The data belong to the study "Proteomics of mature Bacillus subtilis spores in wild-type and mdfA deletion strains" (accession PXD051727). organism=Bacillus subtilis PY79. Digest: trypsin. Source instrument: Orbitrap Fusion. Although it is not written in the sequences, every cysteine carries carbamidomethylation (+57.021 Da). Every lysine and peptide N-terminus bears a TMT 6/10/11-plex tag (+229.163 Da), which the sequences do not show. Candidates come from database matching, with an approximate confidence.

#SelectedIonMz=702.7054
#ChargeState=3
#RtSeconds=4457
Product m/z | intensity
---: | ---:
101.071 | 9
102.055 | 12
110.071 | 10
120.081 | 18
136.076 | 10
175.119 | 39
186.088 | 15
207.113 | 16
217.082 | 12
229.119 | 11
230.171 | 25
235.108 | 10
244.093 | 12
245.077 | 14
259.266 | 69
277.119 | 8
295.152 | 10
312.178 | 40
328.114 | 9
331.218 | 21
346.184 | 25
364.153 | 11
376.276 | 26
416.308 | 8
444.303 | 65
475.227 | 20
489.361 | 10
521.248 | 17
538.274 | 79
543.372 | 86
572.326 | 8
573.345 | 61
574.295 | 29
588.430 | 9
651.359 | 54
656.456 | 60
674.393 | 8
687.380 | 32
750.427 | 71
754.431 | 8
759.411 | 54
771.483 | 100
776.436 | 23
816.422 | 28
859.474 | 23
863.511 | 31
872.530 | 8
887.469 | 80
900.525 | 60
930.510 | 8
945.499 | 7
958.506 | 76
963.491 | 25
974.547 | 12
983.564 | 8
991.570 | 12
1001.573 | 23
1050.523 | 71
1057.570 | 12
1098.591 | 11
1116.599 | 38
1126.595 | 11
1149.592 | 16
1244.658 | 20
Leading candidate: GIDGISM[Oxidation]IELDQTDVVR 0.60
Peak annotations: 175.119 y_1 | 945.499 y_8 | 572.326 b_4 | 754.431 b_6-H2O | 101.071 imm Q | 102.055 imm E | 230.171 whole tag
Another precursor seems to contribute: TIVLDETDQLVLPEHR (3+, m/z 703.05): 312.178 y_2 | 444.303 b_2 | 538.274 y_4 | 543.372 b_3 | 651.359 y_5 | 656.456 b_4 | 750.427 y_6 | 771.483 b_5 | 863.511 y_7 | 900.525 b_6 | 991.570 y_8 | 1001.573 b_7 | 1116.599 b_8 | 1244.658 b_9